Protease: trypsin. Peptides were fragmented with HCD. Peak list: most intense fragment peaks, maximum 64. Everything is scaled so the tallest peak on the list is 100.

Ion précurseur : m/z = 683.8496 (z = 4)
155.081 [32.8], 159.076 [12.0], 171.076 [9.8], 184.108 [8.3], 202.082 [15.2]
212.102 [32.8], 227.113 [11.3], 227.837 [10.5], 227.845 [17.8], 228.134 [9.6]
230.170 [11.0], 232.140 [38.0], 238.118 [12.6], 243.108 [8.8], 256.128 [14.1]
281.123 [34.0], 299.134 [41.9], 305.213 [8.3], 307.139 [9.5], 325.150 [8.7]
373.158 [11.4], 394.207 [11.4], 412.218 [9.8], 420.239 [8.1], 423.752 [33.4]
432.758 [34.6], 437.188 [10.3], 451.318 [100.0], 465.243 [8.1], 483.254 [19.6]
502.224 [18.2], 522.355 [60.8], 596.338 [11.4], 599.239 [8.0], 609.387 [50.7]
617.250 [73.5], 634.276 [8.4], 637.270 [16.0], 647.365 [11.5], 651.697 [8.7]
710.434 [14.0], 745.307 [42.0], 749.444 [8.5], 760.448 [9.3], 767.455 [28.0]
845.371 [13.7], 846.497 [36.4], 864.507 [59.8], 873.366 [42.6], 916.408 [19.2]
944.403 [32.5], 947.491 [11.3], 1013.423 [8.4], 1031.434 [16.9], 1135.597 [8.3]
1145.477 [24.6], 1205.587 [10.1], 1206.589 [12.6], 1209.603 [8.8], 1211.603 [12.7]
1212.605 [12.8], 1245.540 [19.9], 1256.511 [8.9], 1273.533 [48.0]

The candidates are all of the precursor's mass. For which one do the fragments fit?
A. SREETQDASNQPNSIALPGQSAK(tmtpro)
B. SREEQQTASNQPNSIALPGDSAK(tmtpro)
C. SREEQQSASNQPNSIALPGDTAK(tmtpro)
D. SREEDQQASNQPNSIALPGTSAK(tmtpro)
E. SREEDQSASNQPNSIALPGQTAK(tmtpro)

Candidate D.

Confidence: very high, 99%
Interpreted peaks: 451.318 = y1; 522.355 = y2; 609.387 = y3; 710.434 = y4; 767.455 = y5; 864.507 = y6; 432.758 = y6++; 502.224 = b4; 617.250 = b5; 745.307 = b6; 373.158 = b6++; 873.366 = b7; 437.188 = b7++; 944.403 = b8; 1031.434 = b9; 1145.477 = b10; 1273.533 = b11; 637.270 = b11++; 749.444 = y5-H2O; 846.497 = y6-H2O; 423.752 = y6-H2O++; 227.113 = b2-NH3; 599.239 = b5-H2O; 1013.423 = b9-H2O; 1256.511 = b11-NH3; 845.371 = a7; 916.408 = a8; 1245.540 = a11; 155.081 = internal PG; 159.076 = internal AS; 184.108 = internal PN-CO; 202.082 = internal SN; 212.102 = internal PN; 238.118 = internal PGT-H2O; 243.108 = internal NQ; 256.128 = internal PGT; 281.123 = internal PNS-H2O; 299.134 = internal PNS; 412.218 = internal PNSI; 483.254 = internal PNSIA; 596.338 = internal PNSIAL; 305.213 = cleaved tag